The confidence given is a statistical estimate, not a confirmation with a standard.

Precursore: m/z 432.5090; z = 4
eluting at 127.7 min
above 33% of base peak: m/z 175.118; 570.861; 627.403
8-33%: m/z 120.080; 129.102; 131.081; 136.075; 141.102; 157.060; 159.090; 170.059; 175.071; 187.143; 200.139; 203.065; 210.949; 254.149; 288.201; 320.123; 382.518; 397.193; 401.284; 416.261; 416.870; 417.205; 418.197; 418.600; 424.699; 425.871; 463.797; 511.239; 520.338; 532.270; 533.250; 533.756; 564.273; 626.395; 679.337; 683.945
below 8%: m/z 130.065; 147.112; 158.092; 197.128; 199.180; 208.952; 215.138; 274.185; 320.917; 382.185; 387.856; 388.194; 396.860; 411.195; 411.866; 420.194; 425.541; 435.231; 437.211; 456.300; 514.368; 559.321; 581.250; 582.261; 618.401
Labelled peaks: y1+ +R at 175.118, y2+ +V at 274.185, y7++ at 463.797, y8++ +I at 520.338, y9++ +T at 570.861, y10++ +L at 627.403, y10+++ at 418.600, y11++ +I at 683.945, y11+++ at 456.300, b2+ +SD at 203.065, y1-NH3+ at 158.092, y10-H2O++ at 618.401, a2+ at 175.071
Possible sequences:
- SDGTILTIK(cam)RPITVR - 0.70
Precursor neutral mass: 1726.007 Da

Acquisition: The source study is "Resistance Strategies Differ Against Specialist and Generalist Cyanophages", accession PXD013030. Conditions of this sample: organism: Synechococcus; treatment: cyanophage infection. For digestion, trypsin was used. Run on Q Exactive, fragmented with HCD.